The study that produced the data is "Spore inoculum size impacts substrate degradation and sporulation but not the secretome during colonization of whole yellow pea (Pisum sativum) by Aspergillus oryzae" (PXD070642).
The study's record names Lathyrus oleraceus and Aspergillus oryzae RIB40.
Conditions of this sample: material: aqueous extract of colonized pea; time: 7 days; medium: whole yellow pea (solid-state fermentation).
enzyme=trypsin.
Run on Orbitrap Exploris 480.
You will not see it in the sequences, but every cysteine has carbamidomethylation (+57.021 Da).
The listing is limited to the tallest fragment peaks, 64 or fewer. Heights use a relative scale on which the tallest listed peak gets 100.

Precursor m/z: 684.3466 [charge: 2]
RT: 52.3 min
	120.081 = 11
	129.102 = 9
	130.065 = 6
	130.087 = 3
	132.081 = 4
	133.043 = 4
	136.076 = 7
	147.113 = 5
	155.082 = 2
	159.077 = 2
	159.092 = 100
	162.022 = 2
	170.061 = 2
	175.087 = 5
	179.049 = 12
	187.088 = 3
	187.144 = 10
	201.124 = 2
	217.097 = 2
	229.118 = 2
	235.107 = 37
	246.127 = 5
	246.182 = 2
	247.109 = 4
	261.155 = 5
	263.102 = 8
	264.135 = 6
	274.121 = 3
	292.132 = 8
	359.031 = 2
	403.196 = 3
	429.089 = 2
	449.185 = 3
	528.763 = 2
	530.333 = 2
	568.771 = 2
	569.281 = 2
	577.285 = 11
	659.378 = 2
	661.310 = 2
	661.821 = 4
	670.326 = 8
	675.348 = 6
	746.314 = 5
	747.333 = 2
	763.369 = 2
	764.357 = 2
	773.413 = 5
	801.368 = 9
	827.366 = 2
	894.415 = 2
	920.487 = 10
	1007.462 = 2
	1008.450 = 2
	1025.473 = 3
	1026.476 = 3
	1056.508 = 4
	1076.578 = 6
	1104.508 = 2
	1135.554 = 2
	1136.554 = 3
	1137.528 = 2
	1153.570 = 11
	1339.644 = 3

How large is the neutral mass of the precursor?
Neutral mass: 1366.679 Da; formula: (m/z − 1.00728) × 2.

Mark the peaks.
m/z 147.113: y1
m/z 246.182: y2
m/z 530.333: y5
m/z 659.378: y6
m/z 773.413: y7
m/z 920.487: y8
m/z 1076.578: y10
m/z 292.132: b2
m/z 129.102: y1-H2O
m/z 130.087: y1-NH3
m/z 274.121: b2-H2O
m/z 577.285: b5-H2O
m/z 1104.508: b10-H2O
m/z 264.135: a2
m/z 675.348: precursor-H2O++
m/z 120.081: immonium F
m/z 136.076: immonium Y

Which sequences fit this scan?
- QYGVFNENGLVK: 90%

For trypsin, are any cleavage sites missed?
Missed cleavages: none.

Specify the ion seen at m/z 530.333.
The ion at m/z 530.333 is y5, corresponding to the last 5 residues (NGLVK), charge 1+.